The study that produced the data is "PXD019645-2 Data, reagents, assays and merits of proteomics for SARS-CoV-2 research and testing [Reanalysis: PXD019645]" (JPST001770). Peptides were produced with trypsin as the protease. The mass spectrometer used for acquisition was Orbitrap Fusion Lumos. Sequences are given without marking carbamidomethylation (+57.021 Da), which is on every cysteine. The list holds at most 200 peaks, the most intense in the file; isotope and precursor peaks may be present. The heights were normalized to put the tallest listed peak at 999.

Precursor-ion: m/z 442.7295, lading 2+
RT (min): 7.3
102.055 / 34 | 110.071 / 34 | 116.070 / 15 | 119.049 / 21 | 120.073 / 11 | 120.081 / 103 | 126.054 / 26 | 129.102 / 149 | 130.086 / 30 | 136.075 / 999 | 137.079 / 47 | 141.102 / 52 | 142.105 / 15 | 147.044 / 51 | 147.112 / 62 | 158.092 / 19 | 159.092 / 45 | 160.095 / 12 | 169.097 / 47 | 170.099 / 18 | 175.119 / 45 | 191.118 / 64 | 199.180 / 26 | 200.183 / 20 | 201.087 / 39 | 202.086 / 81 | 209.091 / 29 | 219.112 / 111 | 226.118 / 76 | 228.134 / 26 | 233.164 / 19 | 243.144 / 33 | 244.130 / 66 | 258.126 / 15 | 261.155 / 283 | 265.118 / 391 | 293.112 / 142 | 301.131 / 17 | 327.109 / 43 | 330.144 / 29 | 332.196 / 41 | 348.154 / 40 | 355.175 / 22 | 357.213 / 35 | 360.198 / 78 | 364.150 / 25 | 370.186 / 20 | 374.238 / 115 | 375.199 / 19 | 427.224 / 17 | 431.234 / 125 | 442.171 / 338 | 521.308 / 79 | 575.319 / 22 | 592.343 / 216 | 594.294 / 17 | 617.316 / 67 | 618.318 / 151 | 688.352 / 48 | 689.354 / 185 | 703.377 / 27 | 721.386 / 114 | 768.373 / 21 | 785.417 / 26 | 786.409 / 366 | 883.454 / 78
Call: YEAFLNK
Probability correct: 99%
Matched intensity: 59% | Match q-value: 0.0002 | Residues the ladder does not order: none
Peak identities:
* 136.075 = imm. Y
* 265.118 = a2
* 261.155 = y2
* 592.343 = y5
* 129.102 = y1-H2O
* 293.112 = b2
* 374.238 = y3
* 721.386 = y6
* 219.112 = int(AF)
* 120.081 = imm. F
* 521.308 = y4
* 244.130 = y2-NH3
* 191.118 = int(AF-CO)
* 147.112 = y1
* 137.079 = imm. Y 13C
* 332.196 = int(AFL)
* 348.154 = int(EAF)
* 201.087 = int(EA)
* 357.213 = y3-NH3
* 102.055 = imm. E
* 243.144 = y2-H2O
* 130.086 = y1-NH3
* 330.144 = int(EAF-H2O)
* 703.377 = y6-H2O
* 228.134 = int(LN)
* 364.150 = b3
* 575.319 = y5-NH3
* 375.199 = int(FLN)